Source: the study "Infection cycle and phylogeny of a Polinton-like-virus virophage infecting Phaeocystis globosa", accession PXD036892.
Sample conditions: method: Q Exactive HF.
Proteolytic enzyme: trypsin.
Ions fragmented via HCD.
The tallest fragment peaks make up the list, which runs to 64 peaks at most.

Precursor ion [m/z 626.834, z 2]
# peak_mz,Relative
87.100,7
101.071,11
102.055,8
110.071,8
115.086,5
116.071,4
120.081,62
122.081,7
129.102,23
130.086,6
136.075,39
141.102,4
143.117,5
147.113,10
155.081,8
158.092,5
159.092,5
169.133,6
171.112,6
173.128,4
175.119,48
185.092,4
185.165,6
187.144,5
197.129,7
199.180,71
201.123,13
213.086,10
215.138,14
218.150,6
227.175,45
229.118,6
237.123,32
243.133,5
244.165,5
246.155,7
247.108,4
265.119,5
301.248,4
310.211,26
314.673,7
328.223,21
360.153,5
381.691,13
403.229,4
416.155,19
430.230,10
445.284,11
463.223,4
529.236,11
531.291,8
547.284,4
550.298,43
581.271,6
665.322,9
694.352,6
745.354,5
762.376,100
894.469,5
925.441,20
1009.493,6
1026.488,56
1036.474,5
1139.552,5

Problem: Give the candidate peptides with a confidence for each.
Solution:
* LLTYPDFLDR - firm

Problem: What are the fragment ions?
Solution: {"120.081": "imm F", "136.075": "imm Y", "158.092": "y1-NH3", "175.119": "y1", "185.092": "int PD-CO", "187.144": "int LT-CO", "197.129": "int LT-H2O", "199.180": "a2", "201.123": "int LD-CO", "213.086": "int PD", "215.138": "int LT", "227.175": "b2", "229.118": "int LD", "237.123": "int TY-CO", "247.108": "int TY-H2O", "265.119": "int TY", "310.211": "b3-H2O", "328.223": "b3", "360.153": "int PDF", "381.691": "y6^2+", "403.229": "y3", "463.223": "y7^2+", "550.298": "y4", "665.322": "y5", "745.354": "y6-NH3", "762.376": "y6", "925.441": "y7", "1026.488": "y8"}

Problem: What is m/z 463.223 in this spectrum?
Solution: Assignment for m/z 463.223: y7^2+, i.e. the last 7 residues (YPDFLDR), charge 2+.

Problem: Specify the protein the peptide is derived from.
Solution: ArsA/GET3 Anion-transporting ATPase-like domain-containing protein (PANT1444_LOCUS188, A0A7S0HAV3, Phaeocystis antarctica), residues 147 to 156.